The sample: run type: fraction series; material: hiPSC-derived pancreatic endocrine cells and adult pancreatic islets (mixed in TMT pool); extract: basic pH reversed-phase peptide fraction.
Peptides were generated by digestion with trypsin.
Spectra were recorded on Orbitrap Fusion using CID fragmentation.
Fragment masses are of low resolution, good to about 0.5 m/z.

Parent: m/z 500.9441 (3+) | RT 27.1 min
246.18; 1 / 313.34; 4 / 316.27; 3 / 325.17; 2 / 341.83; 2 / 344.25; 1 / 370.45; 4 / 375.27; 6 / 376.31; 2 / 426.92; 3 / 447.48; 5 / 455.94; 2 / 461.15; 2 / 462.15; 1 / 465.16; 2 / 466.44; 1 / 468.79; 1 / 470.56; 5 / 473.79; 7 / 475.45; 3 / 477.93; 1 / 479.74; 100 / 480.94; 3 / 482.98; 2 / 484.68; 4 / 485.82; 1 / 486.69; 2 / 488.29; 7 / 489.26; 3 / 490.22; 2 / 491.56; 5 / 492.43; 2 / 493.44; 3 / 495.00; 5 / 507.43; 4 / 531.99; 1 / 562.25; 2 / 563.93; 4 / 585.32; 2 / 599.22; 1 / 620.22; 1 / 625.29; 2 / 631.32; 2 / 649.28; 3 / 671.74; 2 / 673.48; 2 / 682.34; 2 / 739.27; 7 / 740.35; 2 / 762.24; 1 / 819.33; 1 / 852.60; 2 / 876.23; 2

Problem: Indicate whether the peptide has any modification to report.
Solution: Yes, it is modified: a TMT 6/10/11-plex tag on the N-terminus and oxidation on M2.

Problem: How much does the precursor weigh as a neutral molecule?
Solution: (m/z − 1.00728) × 3 = 1499.810 Da.

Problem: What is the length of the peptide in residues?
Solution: It contains 12 residues.

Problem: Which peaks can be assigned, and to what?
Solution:
488.29: y4
739.27: y7
375.27: y3
370.45: y7^2
563.93: b9^2
507.43: b8^2
313.34: y5^2
426.92: y8^2
649.28: b4
316.27: a1
852.60: y8
341.83: y6^2
376.31: y3 iso1
740.35: y7 iso1

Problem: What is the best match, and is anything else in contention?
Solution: (+229.16)-NM(+15.99)ASLGGHIISR
Confidence: confident, 99%
Could also be: none

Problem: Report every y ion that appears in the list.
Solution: y3, y4, y5, y6, y7 and y8.

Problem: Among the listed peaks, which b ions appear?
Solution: b4, b8 and b9.

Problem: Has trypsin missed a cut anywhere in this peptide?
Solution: No missed cleavages.